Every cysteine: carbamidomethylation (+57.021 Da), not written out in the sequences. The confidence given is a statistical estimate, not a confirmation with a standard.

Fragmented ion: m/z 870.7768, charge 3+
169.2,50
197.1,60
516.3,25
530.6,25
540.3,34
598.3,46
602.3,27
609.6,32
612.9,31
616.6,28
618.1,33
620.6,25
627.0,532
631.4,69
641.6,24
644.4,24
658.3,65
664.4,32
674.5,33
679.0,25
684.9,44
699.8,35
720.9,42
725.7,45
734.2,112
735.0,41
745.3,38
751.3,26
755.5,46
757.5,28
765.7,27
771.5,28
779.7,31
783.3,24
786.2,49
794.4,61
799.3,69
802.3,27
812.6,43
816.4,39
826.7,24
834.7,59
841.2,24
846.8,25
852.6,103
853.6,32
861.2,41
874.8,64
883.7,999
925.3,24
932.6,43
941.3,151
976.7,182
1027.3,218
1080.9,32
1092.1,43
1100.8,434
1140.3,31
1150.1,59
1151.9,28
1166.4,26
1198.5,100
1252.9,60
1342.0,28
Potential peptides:
1. DVPVFTADPSDVDPLERVNIQGAR (confidence 0.90)
Modifications: none
Formula: C113H180N32O39
Calculated mass: 2609.3085 Da
Error: +0.0 ppm
Intensity explained: 62%
Observed mass: 2609.309 Da
Order not shown by the fragments: D1-V2, P9-D13, P14-R17, N19-R24
Peak labels: b2-H2O 197.1 | b5-H2O 540.3 | y11 2+ 627.0 | y6 658.3 | y13 2+ or y20 3+ 734.2 | y7 757.5 | y16 2+ 883.7 | y17 2+ 941.3 | y18 2+ 976.7 | y19 2+ 1027.3 | y20 2+ 1100.8 | y21 2+ 1150.1 | y22 2+ 1198.5 | y11 1252.9

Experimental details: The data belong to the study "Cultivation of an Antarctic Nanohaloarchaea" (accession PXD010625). Sample conditions: run type: fraction series; organism: Candidatus Nanohaloarchaeum antarcticus with Halorubrum lacusprofundi (enrichment co-culture); material: cells (whole cell protein extract); extract: SDS-PAGE gel slice, in-gel trypsin digest; fraction: gel slice 175-315 kDa. Protease for the digest: trypsin. MS instrument: Orbitrap Fusion Lumos. Fragment m/z values are accurate only to about 0.5.